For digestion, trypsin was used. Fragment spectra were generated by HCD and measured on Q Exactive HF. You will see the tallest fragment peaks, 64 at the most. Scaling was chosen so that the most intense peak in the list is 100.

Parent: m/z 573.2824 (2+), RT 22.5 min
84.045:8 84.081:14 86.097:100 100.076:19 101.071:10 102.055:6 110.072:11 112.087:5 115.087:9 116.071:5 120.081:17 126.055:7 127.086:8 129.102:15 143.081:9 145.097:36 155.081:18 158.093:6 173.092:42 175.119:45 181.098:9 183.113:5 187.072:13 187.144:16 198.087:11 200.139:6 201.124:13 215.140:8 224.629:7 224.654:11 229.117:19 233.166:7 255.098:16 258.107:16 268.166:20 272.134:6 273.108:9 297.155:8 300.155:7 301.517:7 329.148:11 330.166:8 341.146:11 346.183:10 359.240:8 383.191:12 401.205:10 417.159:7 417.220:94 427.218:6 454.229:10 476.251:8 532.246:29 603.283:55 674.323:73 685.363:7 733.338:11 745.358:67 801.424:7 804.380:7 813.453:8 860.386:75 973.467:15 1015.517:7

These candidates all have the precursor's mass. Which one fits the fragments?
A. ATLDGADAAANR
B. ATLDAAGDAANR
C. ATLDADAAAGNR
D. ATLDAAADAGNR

Choice D (ATLDAAADAGNR).

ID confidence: 0.99
Fragment matches: immonium L/I = 86.097 | immonium R-NH3 = 112.087 | internal AA-CO = 115.087 | internal AA = 143.081 | a2 = 145.097 | b2-H2O = 155.081 | y1-NH3 = 158.093 | b2 = 173.092 | y1 = 175.119 | internal DA = 187.072 | internal TL-CO = 187.144 | internal LD-CO = 201.124 | internal TL = 215.140 | internal LD = 229.117 | internal DAA = 258.107 | b3-H2O = 268.166 | y2-NH3 = 272.134 | internal LDA = 300.155 | y7-NH3++ = 329.148 | internal TLD = 330.166 | y3 = 346.183 | b4-H2O = 383.191 | b4 = 401.205 | y4 = 417.220 | b5-H2O = 454.229 | y5 = 532.246 | y6 = 603.283 | y7 = 674.323 | y8 = 745.358 | y9 = 860.386 | y10 = 973.467